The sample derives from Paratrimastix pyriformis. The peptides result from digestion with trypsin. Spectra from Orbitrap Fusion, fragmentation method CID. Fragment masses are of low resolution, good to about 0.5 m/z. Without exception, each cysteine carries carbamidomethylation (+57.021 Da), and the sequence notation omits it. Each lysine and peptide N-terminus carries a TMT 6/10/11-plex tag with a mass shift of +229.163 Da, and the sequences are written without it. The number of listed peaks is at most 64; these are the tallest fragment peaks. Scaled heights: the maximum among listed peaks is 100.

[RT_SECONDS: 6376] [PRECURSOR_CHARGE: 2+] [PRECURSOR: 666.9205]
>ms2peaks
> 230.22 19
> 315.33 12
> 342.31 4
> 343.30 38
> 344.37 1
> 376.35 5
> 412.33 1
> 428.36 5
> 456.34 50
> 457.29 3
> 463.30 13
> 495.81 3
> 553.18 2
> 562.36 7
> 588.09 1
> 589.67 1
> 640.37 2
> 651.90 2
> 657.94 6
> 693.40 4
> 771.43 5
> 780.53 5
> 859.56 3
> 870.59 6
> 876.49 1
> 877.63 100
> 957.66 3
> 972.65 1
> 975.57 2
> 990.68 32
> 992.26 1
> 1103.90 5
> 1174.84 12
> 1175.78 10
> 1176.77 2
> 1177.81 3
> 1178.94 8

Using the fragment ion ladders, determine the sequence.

Neutral mass 1331.826 Da (precursor m/z 666.9205, 2+).

y-ion ladder, read starting at the C-terminus, from H2O plus a proton (19.018):
y1 376.35: +357.33 = K(+229.16)
y2 463.30: +86.95 = S
y3 562.36: +99.06 = V
y4 693.40: +131.04 = M
y5 780.53: +87.13 = S
y6 877.63: +97.10 = P
y7 990.68: +113.05 = L/I
End of the y ladder to MH+: 342.15 = L/I with the terminal +229.16

We read the b series from the N-terminus, starting from a proton (1.007):
b1 343.30: +342.29 = L/I with the terminal +229.16
b2 456.34: +113.04 = L/I
b4 640.37: +184.03 = a mass that would fit A + L/I, or P + S
b5 771.43: +131.06 = M
b6 870.59: +99.16 = V
b7 957.66: +87.07 = S
Step from the final b ion to the whole peptide (MH+ - H2O): 357.16 = K(+229.16)

The matching peptide is ILPSMVSK; 1331.825 Da is its calculated mass. The mass differences alone cannot distinguish L from I.

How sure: near certain
Marked peaks:
  315.33 a(1)
  343.30 b(1)
  376.35 y(1)
  428.36 a(2)
  456.34 b(2)
  457.29 b(2)+i
  463.30 y(2)
  495.81 y(7)^2
  562.36 y(3)
  640.37 b(4)
  657.94 p-H2O^2
  693.40 y(4)
  771.43 b(5)
  780.53 y(5)
  859.56 y(6)-H2O
  870.59 b(6)
  877.63 y(6)
  957.66 b(7)
  972.65 y(7)-H2O
  990.68 y(7)